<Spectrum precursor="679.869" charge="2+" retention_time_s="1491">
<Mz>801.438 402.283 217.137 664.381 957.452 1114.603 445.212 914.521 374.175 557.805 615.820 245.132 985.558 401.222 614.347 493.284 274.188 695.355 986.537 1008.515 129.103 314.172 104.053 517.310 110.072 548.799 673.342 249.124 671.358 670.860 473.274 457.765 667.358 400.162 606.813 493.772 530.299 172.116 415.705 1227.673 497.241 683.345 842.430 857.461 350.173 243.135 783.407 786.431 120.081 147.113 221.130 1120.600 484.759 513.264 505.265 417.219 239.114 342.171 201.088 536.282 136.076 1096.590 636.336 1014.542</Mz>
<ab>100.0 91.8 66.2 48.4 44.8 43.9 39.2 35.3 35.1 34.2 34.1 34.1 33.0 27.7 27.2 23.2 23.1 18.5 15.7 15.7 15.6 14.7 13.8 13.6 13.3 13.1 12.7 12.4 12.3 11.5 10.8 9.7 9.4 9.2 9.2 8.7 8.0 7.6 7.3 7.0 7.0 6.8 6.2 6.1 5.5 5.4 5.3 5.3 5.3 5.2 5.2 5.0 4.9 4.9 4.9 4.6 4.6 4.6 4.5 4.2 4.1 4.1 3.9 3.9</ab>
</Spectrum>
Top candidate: MLEALHFDVRK
Confidence: 0.99
Modified residues: none | Theoretical neutral mass: 1357.7176 Da | Matched intensity: 78% | Order taken from the database: V9-R10
Ion assignments: 104.053 immonium M, 110.072 immonium H, 120.081 immonium F, 129.103 y1-H2O+, 147.113 y1+, 201.088 internal EA, 217.137 a2+, 243.135 internal LE, 245.132 b2+, 314.172 internal LEA, 374.175 b3+, 400.162 internal HFD, 401.222 y6++, 402.283 y3+, 417.219 a4+, 445.212 b4+, 457.765 y7++, 493.284 y8++, 517.310 y4+, 548.799 y9-H2O++, 557.805 y9++, 606.813 b10++, 614.347 y10++, 664.381 y5+, 667.358 a6+, 670.860 precursor-H2O++, 671.358 precursor-NH3++, 695.355 b6+, 801.438 y6+, 842.430 b7+, 914.521 y7+, 957.452 b8+, 985.558 y8+, 1096.590 y9-H2O+, 1114.603 y9+

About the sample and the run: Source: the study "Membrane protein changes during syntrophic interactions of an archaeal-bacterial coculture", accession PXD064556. Species in the dataset: Nitratidesulfovibrio vulgaris str. Hildenborough and Methanococcus maripaludis S2. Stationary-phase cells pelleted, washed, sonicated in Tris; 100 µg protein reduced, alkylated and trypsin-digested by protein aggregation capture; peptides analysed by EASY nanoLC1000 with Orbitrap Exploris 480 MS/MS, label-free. The sample: treatment: monoculture; material: whole cells; medium: CCMA medium, anaerobic, 37 °C; time: stationary phase. Proteins were digested with trypsin. The fragmentation method was HCD, and the measurements were made on Orbitrap Exploris 480.